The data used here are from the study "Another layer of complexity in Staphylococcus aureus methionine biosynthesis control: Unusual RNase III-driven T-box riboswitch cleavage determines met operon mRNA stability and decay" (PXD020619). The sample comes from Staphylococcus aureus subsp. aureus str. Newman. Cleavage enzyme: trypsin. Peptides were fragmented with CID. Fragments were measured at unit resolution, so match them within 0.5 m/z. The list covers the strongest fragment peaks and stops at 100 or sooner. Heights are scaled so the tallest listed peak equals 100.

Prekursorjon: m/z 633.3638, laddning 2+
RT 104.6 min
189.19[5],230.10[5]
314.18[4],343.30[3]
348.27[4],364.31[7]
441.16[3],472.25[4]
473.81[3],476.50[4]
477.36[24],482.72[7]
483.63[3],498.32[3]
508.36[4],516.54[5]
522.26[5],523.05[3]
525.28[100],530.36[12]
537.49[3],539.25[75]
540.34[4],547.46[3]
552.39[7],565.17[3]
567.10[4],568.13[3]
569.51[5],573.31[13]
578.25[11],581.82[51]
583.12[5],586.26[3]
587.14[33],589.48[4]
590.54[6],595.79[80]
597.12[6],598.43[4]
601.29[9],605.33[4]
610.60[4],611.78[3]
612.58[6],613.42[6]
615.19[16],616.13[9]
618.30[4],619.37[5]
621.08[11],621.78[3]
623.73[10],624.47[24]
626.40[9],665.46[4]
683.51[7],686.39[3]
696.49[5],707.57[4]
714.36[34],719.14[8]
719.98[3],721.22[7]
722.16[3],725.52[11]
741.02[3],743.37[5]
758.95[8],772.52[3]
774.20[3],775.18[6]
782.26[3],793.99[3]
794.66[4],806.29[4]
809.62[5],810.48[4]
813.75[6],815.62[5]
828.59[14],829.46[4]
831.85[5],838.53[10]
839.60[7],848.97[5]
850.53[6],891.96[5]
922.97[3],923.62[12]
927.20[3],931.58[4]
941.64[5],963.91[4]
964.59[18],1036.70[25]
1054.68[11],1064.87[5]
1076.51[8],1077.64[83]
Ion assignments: y2 (189.19) | y5 (552.39) | y6 (665.46) | y8 (923.62) | y9 (1036.70) | b2 (230.10) | b3 (343.30) | b4 (472.25) | b5 (601.29) | b6 (714.36) | b7 (850.53) | b8 (964.59) | b9 (1077.64) | b9²⁺ (539.25) | b10²⁺ (595.79) | b6-H2O (696.49) | a5 (573.31) | precursor-H2O²⁺ (624.47)
Rank 1: TQIEELK[Label:13C(6)15N(2)]NILG (firm, 99%)
Chemical formula: C49[13C]6H96N12[15N]2O19 | Precursor error: +1.0 ppm | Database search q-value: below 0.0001 | From protein: thioredoxin-dependent peroxiredoxin (NWMN_1755, A0A0H3K9A6) | Measured neutral mass: 1264.713 Da